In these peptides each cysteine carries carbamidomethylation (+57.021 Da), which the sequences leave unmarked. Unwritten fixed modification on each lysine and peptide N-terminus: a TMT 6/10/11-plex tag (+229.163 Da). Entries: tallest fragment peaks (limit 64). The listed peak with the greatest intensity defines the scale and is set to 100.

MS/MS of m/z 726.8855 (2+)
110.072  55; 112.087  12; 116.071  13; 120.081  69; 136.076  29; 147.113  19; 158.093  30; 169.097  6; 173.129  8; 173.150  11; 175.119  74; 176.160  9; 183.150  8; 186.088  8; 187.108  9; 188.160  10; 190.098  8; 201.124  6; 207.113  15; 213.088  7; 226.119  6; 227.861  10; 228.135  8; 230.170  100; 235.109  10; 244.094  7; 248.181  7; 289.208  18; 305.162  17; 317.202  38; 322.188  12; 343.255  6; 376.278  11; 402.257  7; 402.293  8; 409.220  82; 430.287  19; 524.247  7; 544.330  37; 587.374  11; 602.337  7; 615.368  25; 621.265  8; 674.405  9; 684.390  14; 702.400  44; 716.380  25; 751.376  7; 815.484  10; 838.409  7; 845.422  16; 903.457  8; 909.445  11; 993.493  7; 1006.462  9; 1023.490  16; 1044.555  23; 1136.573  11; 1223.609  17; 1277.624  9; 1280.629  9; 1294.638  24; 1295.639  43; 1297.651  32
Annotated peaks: {"immonium R-NH3": 112.087, "immonium F": 120.081, "y1-NH3": 158.093, "int SL-CO": 173.129, "y1": 175.119, "int NA": 186.088, "int SL": 201.124, "int SF-CO": 207.113, "int LN": 228.135, "whole tag": 230.170, "int SF": 235.109, "a1": 289.208, "y2-NH3": 305.162, "b1": 317.202, "y2": 322.188, "a2": 402.293, "y3": 409.220, "b2": 430.287, "y4": 524.247, "b3": 544.330, "a4": 587.374, "b4": 615.368, "y5-NH3": 621.265, "a5": 674.405, "b5-H2O": 684.390, "b5": 702.400, "y6": 751.376, "b6": 815.484, "y7": 838.409, "y8": 909.445, "y9-NH3": 1006.462, "y9": 1023.490, "b8": 1044.555, "y10": 1136.573}
Plausible peptides:
1. SLNASLNDSFR, confident
Formula: C59[13C]4H102N17[15N]O21; Calculated monoisotopic mass: 1451.7571 Da; Precursor error: -0.5 ppm; Intensity explained: 64%; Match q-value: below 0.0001; Taxon: Drosophila melanogaster; Neutral mass: 1451.756 Da

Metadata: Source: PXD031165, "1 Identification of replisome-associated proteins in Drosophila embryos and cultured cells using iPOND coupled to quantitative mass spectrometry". Sampled organism(s): Drosophila melanogaster. The protein sample was treated with trypsin for digestion. Fragmentation used: HCD.